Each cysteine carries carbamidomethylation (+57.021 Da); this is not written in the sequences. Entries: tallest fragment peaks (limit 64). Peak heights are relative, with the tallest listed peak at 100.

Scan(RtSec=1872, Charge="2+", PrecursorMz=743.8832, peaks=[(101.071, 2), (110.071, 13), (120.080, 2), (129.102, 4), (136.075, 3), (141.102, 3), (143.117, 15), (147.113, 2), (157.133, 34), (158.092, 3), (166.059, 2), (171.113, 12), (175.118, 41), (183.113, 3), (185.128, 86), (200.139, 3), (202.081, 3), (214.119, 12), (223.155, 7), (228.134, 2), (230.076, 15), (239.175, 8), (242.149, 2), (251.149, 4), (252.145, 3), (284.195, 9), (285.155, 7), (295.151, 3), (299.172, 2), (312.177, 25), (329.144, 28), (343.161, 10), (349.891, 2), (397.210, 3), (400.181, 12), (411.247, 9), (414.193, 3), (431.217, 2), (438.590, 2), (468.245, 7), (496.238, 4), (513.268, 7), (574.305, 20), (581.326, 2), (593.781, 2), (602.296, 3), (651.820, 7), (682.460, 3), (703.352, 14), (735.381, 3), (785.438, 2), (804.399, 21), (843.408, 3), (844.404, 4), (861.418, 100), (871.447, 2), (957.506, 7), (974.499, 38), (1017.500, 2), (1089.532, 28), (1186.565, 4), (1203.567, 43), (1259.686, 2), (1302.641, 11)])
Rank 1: IAVNDLGTEYVHR (0.99)
Modified residues: none; Chemical formula: C65H103N19O21; Error: -3.9 ppm; Protein's organism: Homo sapiens; Observed mass: 1485.752 Da
Peak labels: 110.071 [imm H] | 136.075 [imm Y] | 143.117 [internal-AV-CO] | 157.133 [a2+] | 158.092 [y1-NH3+] | 171.113 [internal-AV] | 175.118 [y1+] | 185.128 [b2+] | 202.081 [internal-ND-CO] | 214.119 [internal-VN] | 230.076 [internal-ND] | 284.195 [b3+] | 285.155 [internal-AVN] | 295.151 [y2-NH3+] | 312.177 [y2+] | 329.144 [internal-VND] | 343.161 [internal-NDL] | 400.181 [internal-AVND] | 411.247 [y3+] | 431.217 [y7++] | 496.238 [b5-NH3+] | 513.268 [b5+] | 574.305 [y4+] | 593.781 [y10-NH3++] | 602.296 [y10++] | 651.820 [y11++] | 703.352 [y5+] | 735.381 [prec-NH3++] | 804.399 [y6+] | 843.408 [y7-H2O+] | 844.404 [y7-NH3+] | 861.418 [y7+] | 974.499 [y8+] | 1089.532 [y9+] | 1186.565 [y10-NH3+] | 1203.567 [y10+] | 1302.641 [y11+]

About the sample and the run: The sample is from Homo sapiens. Recorded for this sample: run type: fraction series; strain: HCCLM3; material: cells; health: hepatocellular carcinoma; method: Q Exactive, data-dependent LC-MS/MS. Fragmentation used: HCD.